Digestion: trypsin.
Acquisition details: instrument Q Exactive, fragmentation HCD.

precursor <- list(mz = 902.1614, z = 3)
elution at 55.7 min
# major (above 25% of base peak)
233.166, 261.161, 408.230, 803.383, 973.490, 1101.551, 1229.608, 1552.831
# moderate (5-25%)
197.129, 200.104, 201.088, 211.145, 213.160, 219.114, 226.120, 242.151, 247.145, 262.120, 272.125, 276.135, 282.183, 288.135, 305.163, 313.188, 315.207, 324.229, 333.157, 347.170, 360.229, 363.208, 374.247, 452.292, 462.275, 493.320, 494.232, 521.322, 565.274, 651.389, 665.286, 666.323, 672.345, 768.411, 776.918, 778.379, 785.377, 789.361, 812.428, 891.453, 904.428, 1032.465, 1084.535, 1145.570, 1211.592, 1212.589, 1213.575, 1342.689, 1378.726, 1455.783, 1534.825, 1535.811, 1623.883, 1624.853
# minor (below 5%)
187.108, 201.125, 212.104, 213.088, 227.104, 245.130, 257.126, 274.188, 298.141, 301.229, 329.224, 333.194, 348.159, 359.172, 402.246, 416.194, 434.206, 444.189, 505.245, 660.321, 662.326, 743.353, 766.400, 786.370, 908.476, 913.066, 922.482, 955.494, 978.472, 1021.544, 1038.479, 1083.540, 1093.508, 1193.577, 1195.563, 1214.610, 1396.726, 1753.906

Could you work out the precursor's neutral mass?
It is 2703.462 Da, since (m/z − 1.00728) × 3 gives that value.

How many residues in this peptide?
25 residues long.

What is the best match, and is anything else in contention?
FLFLVGGFAEAPLLQQAVHTAFGDR (prob. 90%)

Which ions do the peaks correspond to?
int QA: 200.10
int AE: 201.09
int PL: 211.15
int LV: 213.16
int FA: 219.11
a2: 233.17
int LQ: 242.15
int QQ: 257.13
b2: 261.16
int GGF: 262.12
int AEA: 272.13
int GFA: 276.14
int APL: 282.18
int EAP: 298.14
int PLL: 324.23
int GGFA: 333.16
y3: 347.17
int FAE: 348.16
int FLV: 360.23
int LFL: 374.25
b3: 408.23
int PLLQ: 452.29
a4: 493.32
y4: 494.23
b4: 521.32
y5: 565.27
int PLLQQA: 651.39
y6: 666.32
y14-NH3^2: 768.41
y14^2: 776.92
y7-H2O: 785.38
y7: 803.38
y15^2: 812.43
y9: 973.49
y10-H2O: 1083.54
y10-NH3: 1084.54
y10: 1101.55
y11-H2O: 1211.59
y11-NH3: 1212.59
y11: 1229.61
y12: 1342.69
y13: 1455.78
y14-H2O: 1534.83
y14-NH3: 1535.81
y14: 1552.83
y15: 1623.88